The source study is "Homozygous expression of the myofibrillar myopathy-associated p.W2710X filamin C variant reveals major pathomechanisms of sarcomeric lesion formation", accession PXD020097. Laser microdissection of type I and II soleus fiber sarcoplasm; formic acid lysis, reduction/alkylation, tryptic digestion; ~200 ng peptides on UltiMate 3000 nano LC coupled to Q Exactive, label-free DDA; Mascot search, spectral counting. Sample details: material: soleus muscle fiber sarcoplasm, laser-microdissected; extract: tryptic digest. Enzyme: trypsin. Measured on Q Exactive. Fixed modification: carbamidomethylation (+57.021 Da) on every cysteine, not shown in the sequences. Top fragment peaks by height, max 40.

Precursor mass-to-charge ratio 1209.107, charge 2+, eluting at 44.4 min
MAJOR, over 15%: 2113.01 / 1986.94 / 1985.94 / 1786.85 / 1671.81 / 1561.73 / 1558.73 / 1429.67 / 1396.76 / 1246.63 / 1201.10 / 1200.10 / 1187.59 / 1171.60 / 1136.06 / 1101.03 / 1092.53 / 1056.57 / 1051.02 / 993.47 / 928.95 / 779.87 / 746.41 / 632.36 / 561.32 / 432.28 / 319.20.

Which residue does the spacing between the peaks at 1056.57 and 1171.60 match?
Difference 115.03, in line with aspartate (D) (residue mass 115.03).

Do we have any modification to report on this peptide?
Negative.

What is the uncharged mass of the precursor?
It is 2416.199 Da, since (m/z − 1.00728) × 2 gives that value.

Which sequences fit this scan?
* IKEVTERAEDEEEINAELTAK (very high, 99%)

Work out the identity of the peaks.
319.20 y3
432.28 y4
561.32 y5
632.36 y6
746.41 y7
779.87 b13^2+
928.95 b16^2+
993.47 b17^2+
1056.57 b9
1136.06 b20^2+
1171.60 b10
1200.10 parent-H2O^2+
1246.63 y11
1429.67 b12
1558.73 b13
1561.73 y14
1671.81 b14
1985.94 b17

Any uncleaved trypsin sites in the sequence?
2, after K2 and R7.